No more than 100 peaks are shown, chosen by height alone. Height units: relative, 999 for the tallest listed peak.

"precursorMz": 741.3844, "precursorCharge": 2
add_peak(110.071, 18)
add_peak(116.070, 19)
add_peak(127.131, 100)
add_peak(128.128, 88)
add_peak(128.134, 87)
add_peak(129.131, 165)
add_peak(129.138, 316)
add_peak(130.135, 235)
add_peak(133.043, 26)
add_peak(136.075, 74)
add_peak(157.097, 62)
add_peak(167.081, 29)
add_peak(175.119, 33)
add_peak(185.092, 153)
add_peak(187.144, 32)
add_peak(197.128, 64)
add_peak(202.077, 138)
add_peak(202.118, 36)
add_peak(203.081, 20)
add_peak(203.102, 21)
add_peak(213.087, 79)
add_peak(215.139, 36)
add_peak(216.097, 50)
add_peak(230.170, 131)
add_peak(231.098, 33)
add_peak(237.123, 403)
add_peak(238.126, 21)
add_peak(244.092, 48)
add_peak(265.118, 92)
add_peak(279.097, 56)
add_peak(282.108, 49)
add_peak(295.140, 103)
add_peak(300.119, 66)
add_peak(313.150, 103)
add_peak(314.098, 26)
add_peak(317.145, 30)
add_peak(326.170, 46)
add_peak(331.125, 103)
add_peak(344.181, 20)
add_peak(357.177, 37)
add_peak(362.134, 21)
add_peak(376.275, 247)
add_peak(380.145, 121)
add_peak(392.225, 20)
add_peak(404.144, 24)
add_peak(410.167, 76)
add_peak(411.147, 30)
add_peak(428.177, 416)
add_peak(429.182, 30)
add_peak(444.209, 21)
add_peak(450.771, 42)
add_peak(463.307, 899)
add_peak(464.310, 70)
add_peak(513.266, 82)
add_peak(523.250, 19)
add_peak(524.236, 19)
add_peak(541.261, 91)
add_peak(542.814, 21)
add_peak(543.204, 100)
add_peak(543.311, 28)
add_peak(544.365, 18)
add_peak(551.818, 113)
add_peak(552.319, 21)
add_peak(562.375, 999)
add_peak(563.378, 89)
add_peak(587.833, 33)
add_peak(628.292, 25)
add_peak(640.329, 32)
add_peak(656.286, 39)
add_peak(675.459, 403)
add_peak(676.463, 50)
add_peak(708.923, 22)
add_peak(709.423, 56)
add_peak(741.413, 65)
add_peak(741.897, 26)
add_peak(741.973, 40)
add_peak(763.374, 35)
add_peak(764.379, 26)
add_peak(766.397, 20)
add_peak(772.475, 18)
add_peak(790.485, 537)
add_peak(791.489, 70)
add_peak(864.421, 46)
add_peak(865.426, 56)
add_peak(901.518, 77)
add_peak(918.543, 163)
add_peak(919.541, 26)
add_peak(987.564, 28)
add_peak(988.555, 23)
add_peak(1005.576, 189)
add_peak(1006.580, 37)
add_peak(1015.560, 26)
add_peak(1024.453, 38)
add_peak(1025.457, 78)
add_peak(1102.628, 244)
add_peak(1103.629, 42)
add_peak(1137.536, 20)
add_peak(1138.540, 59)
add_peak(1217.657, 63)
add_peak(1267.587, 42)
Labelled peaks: 376.28 (y_1 +K[+229.1629]) | 463.31 (y_2 +S) | 562.38 (y_3 +V) | 675.46 (y_4 +I) | 790.49 (y_5 +D) | 918.54 (y_6 +Q) | 1005.58 (y_7 +S) | 1102.63 (y_8 +P) | 551.82 (y_8++) | 1217.66 (y_9 +D) | 265.12 (b_2 +TY) | 380.15 (b_3 +D) | 544.37 (y_3-H2O) | 772.48 (y_5-H2O) | 901.52 (y_6-NH3) | 450.77 (y_6-H2O++) | 987.56 (y_7-H2O) | 988.56 (y_7-NH3) | 542.81 (y_8-H2O++) | 362.13 (b_3-H2O) | 237.12 (a_2) | 157.10 (int PS-CO) | 167.08 (int PS-H2O) | 185.09 (int PS) | 213.09 (int DP) | 216.10 (int SQ) | 244.09 (int QD) | 279.10 (int YD) | 282.11 (int DPS-H2O) | 295.14 (int PSQ-H2O) | 300.12 (int DPS) | 313.15 (int PSQ) | 331.13 (int SQD) | 357.18 (int QDI) | 428.18 (int DPSQ) | 444.21 (int SQDI) | 541.26 (int PSQDI) | 640.33 (int PSQDIV) | 136.08 (imm(Y)) | 230.17 (tag ion) | 127.13 (reporter) | 128.13 (reporter) | 128.13 (reporter) | 129.13 (reporter) | 129.14 (reporter) | 130.14 (reporter) | 238.13 (a_2 13C) | 429.18 (int DPSQ 13C) | 464.31 (y_2 13C) | 543.31 (y_8-H2O++ 13C) | 552.32 (y_8++ 13C) | 563.38 (y_3 13C) | 676.46 (y_4 13C) | 791.49 (y_5 13C) | 919.54 (y_6 13C) | 1006.58 (y_7 13C) | 1103.63 (y_8 13C)
Putative peptide: TYDPSQDIVSK[+229.1629] (prob. 99%)
Theoretical neutral mass: 1480.7612 Da; Explained intensity: 82%; Cleavages seen: 9 of 10; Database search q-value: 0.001

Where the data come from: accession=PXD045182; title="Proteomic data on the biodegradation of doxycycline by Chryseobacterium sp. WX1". In terms of species, the sample is from Chryseobacterium sp. P567. Recorded for this sample: strain: WX1; material: cells; time: 24 h; medium: doxycycline degradation medium. Enzyme used for proteolysis: trypsin. The peptide ions were fragmented by HCD; the mass spectrometer was Orbitrap Exploris 480.